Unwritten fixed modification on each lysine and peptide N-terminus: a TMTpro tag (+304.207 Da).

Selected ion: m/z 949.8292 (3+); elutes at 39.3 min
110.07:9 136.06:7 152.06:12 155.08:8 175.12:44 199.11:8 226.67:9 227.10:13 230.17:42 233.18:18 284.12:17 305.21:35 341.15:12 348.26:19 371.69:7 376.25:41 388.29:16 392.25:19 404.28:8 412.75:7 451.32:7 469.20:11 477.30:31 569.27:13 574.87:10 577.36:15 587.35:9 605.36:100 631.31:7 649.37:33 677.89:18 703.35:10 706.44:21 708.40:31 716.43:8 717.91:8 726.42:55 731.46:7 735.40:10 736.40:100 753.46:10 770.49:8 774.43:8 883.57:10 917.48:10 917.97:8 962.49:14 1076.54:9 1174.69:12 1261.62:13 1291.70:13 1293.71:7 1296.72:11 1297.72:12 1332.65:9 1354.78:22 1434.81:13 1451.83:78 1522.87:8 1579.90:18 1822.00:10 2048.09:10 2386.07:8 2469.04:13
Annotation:
175.12	y1
770.49	y3
883.57	y4
1174.69	y6
376.25	b1
477.30	b2
605.36	b3
736.40	b4
962.49	b6
1076.54	b8
1261.62	b10
1332.65	b11
753.46	y3-NH3
1354.78	y8-CH4SO
1451.83	y9-CH4SO
1522.87	y10-CH4SO
1579.90	y11-CH4SO
1822.00	y14-CH4SO
2048.09	y16-CH4SO
587.35	b3-H2O
348.26	a1
577.36	a3
708.40	a4
284.12	int PEG
341.15	int PEGG
469.20	int PEGGQ
305.21	cleaved tag
Plausible peptides: {"ATQMPEGGQGAPPM(ox)YQLYKR": "99%"}
Molecular formula: C113[13C]14H201N29[15N]4O36S2 | Mass error: -1.6 ppm | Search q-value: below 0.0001 | Neutral mass: 2846.466 Da

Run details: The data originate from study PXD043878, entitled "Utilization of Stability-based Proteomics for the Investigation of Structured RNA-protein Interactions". The sample was sourced from Homo sapiens. The sample: strain: LNCaP; material: nuclear lysate. Protein cleavage by trypsin. The instrument in this experiment was Orbitrap Exploris 480; ions were fragmented by HCD.